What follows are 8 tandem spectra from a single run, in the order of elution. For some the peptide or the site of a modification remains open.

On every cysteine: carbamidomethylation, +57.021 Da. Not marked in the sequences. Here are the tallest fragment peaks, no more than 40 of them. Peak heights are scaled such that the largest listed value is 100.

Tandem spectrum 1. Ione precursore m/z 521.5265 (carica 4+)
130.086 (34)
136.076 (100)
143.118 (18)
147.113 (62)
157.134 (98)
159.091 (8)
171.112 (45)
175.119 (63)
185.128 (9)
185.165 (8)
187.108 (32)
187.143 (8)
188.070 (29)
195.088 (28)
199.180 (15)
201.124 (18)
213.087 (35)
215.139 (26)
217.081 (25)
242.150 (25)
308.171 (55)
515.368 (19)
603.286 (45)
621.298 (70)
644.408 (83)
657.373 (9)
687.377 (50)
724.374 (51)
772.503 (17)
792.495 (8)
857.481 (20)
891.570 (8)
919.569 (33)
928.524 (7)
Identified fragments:
ion	m/z
y1 +K	147.113
y4 +LVR	515.368
y5 +E	644.408
y6 +K	772.503
y7 +F	919.569
b2 +LG	171.112
b3 +H	308.171
b6 +PDT	621.298
y1-NH3	130.086
b6-H2O	603.286
a2	143.118
internal-TL-CO	187.143
internal-GH	195.088
internal-PD	213.087
internal-TL	215.139
internal-DT	217.081
Top candidate: LGHPDTLN[Deamidated]Q[Deamidated]GEFKELVRK - moderate, 65% or LGHPDTLN[Deamidated]QGEFKELVRK selected as M+1 - very low, 15% or something unlisted - very low, 20%
The extra dalton could be deamidation or an isotope peak.

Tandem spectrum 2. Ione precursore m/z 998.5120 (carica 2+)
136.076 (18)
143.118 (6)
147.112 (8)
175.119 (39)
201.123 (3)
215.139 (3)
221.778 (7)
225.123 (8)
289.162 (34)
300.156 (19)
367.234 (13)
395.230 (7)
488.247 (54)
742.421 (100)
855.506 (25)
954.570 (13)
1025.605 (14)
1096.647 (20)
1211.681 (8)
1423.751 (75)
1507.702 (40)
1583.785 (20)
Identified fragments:
ion	m/z
y1 +R	175.119
y2 +N	289.162
y6	742.421
y7 +I	855.506
y8 +V	954.570
y9 +A	1025.605
y10 +A	1096.647
y11 +D	1211.681
y13 +PD	1423.751
y14 +C	1583.785
b3 +ELG	300.156
b2-H2O	225.123
b4-H2O	395.230
a2	215.139
Top candidate: ELGICPDDAAVIPIKN[Deamidated]NR - low, 55% or ELGICPDDAAVIPIKNN[Deamidated]R - low, 40%
The fragments leave the site open.
Protein match: Prolactin-inducible protein (PIP, P12273); Protein's organism: Homo sapiens

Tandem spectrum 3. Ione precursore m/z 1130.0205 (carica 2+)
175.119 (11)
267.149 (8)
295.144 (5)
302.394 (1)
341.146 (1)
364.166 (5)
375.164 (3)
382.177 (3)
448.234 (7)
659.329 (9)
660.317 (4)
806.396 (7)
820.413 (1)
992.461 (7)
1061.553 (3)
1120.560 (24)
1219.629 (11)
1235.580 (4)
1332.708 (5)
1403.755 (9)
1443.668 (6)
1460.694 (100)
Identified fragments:
ion	m/z
y1 +R	175.119
y3 +LC	448.234
y5 +PN	659.329
y6 +F	806.396
y8 +GQ[Deamidated]	992.461
y9 +K	1120.560
y10 +D	1235.580
y13 +PGA	1460.694
b2 +FF	295.144
b3 +S	382.177
y13-NH3	1443.668
b3-H2O	364.166
a2	267.149
internal-PGAD	341.146
Top candidate: FFSASCVPGADKGQ[Deamidated]FPNLCR - high, 90% or FFSASCVPGADKGQFPN[Deamidated]LCR - very low, 5%
The fragments leave the site open.
Modified residues: deamidation on Q14; Error: +0.7 ppm; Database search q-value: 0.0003; Protein match: Lactotransferrin (LTF, P02788); Protein's organism: Homo sapiens

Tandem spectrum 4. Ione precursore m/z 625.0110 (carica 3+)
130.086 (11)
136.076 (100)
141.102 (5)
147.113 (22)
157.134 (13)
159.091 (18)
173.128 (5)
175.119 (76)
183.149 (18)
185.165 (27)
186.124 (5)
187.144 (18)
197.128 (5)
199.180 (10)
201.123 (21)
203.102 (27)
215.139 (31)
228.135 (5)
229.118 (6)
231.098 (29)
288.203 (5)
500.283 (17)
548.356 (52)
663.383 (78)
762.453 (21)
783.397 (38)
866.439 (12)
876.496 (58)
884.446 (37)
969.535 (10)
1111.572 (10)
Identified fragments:
ion	m/z
y1 +R	175.119
y2 +L	288.203
y4 +FL	548.356
y5 +N[Deamidated]	663.383
y6 +V	762.453
y7 +N	876.496
b2 +TE	231.098
b4 +LR	500.283
b7 +PGE	783.397
b8 +T	884.446
b10 +LN	1111.572
b8-H2O	866.439
a2	203.102
internal-TL-CO	187.144
internal-TL-H2O	197.128
internal-TL	215.139
internal-LN	228.135
Top candidate: TELRPGETLNVN[Deamidated]FLLR - very high, 99%
Modified residues: deamidation on N12; Error: +0.4 ppm; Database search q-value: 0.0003; Protein match: Complement C3 (C3, P01024); Protein's organism: Homo sapiens

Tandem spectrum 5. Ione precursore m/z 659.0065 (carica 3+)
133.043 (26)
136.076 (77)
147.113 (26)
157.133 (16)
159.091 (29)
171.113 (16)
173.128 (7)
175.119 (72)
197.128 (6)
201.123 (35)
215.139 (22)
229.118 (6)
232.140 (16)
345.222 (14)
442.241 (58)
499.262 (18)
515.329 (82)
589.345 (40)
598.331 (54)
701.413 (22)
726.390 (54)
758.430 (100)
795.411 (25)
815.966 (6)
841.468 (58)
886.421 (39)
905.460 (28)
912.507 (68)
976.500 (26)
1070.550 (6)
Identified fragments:
ion	m/z
y1 +R	175.119
y2 +G	232.140
y3 +L	345.222
y5 +GL	515.329
y6 +W	701.413
y7 +G	758.430
y8 +M[Oxidation]	905.460
y9 +A	976.500
b4	442.241
b5 +G	499.262
b6 +V	598.331
b7 +Q	726.390
b8 +C	886.421
b10 +LA	1070.550
y8-CH4SO	841.468
y9-CH4SO	912.507
internal-LG	171.113
C(cam) immonium	133.043
W immonium	159.091
Top candidate: RLGN[Deamidated]GVQCLAM[Oxidation]GWGLLGR - high, 95%
Modified residues: deamidation on N4 and oxidation on M11; Error: +2.5 ppm; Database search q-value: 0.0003; Protein match: Neutrophil elastase (ELANE, P08246); Protein's organism: Homo sapiens

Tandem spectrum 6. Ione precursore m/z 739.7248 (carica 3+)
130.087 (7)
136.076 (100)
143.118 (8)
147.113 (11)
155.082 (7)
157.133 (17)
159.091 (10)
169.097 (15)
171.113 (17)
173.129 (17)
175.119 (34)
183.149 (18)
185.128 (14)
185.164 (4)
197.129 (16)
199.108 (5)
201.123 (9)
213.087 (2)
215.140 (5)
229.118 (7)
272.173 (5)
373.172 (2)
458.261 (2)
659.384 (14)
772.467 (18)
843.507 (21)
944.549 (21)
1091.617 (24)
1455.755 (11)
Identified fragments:
ion	m/z
y1 +K	147.113
y5	659.384
y6 +I	772.467
y7 +A	843.507
y8 +T	944.549
y9 +F	1091.617
y13	1455.755
b2 +ID	229.118
b4 +SG	373.172
y1-NH3	130.087
a2	201.123
internal-GL-CO	143.118
internal-AI-CO	157.133
internal-GL	171.113
internal-AI	185.128
Y immonium	136.076
Top candidate: IDSGLYLGSGYFTAIQN[Deamidated]LRK - low, 40% or IDSGLYLGSGYFTAIQ[Deamidated]NLRK - low, 40% or IDSGLYLGSGYFTAIQNLR[Deamidated]K - very low, 5%
The fragments leave the site open.
Protein match: Lactotransferrin (LTF, P02788); Protein's organism: Homo sapiens

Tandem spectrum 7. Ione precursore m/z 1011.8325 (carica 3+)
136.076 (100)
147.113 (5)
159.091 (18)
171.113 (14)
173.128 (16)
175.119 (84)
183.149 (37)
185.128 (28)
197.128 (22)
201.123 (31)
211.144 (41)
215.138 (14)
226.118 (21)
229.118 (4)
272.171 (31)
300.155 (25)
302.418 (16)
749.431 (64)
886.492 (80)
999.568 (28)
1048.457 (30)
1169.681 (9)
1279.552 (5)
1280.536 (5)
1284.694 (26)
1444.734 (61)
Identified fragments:
ion	m/z
y1 +R	175.119
y7	749.431
y8 +H	886.492
y9 +I	999.568
y11 +GL	1169.681
y12 +N[Deamidated]	1284.694
y13 +C	1444.734
b10	1048.457
b13 +SGS	1279.552
internal-GL	171.113
internal-PL-CO	183.149
internal-IA	185.128
internal-PL	211.144
Top candidate: GRQAGVCFGDSGSPLVCN[Deamidated]GLIHGIASFVR selected as M+1 - high, 90%
Modified residues: deamidation on N18; Protein match: Neutrophil elastase (ELANE, P08246); Protein's organism: Homo sapiens

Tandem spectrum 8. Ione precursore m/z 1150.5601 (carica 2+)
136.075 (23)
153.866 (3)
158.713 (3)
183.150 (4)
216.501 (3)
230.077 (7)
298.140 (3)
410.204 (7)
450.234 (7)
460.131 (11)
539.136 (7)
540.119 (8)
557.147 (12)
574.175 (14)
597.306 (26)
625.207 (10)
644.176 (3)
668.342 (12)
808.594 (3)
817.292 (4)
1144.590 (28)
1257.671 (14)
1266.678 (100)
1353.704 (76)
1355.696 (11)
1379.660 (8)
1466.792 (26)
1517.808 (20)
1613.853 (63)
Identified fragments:
ion	m/z
y4	450.234
y5 +F	597.306
y6 +A	668.342
y12	1266.678
y13 +S	1353.704
y14 +L	1466.792
y15 +F	1613.853
b2 +NN[Deamidated]	230.077
b4 +N[Deamidated]D	460.131
b5 +N	574.175
b5-NH3	557.147
b7-NH3	817.292
Top candidate: NN[Deamidated]N[Deamidated]DNIFLSPLSISTAFAMTK - moderate, 75% or N[Deamidated]NN[Deamidated]DNIFLSPLSISTAFAMTK - very low, 20%
The fragments leave the site open.
Protein match: Antithrombin-III (SERPINC1, P41361); Protein's organism: Bos taurus

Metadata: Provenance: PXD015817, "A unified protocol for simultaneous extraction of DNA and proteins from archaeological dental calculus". The biological material was derived from Homo sapiens. The sample: material: archaeological dental calculus. Digestion enzyme: trypsin. The experiment used Q Exactive as its mass spectrometer.